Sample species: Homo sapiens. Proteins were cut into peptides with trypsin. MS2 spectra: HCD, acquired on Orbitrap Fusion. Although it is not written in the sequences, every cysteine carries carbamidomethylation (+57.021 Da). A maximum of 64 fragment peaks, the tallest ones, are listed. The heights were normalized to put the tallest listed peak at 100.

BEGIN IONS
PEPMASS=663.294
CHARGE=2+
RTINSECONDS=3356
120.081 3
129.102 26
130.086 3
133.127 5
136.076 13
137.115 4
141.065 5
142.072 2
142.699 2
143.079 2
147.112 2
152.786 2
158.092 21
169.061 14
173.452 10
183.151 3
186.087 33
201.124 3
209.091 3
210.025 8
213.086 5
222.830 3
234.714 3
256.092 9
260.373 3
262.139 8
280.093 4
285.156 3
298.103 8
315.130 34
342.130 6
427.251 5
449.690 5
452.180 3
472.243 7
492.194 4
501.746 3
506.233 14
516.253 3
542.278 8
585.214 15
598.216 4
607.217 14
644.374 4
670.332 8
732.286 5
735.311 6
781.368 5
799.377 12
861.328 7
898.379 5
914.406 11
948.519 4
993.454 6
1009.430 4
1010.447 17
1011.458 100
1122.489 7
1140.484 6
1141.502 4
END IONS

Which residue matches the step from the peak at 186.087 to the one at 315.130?
The gap is 129.043, which matches glutamate (E), residue mass 129.043.

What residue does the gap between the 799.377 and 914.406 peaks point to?
The difference is 115.029, which corresponds to aspartate (D), residue mass 115.027.

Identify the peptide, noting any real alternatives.
NAEPDEQDFEK[Label:2H(4)] [99%]

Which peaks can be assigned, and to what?
120.081 = immonium F; 133.127 = y1-H2O; 158.092 = a2; 169.061 = b2-NH3; 186.087 = b2; 213.086 = internal PD; 298.103 = b3-NH3; 315.130 = b3; 342.130 = internal EPD; 427.251 = y3; 506.233 = y8²⁺; 542.278 = y4; 585.214 = internal PDEQD; 670.332 = y5; 732.286 = internal PDEQDF; 781.368 = y6-H2O; 799.377 = y6; 914.406 = y7; 993.454 = y8-H2O; 1011.458 = y8; 1122.489 = y9-H2O

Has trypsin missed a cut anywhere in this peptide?
The peptide contains none.

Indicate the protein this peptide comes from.
Elongin-A (ELOA, Q14241), residues 81 to 91.

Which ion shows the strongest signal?
The signal at m/z 1011.458 corresponds to y8, namely the last 8 residues (PDEQDFEK), charge 1+.

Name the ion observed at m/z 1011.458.
The peak at m/z 1011.458 belongs to y8, i.e. the last 8 residues (PDEQDFEK), charge 1+.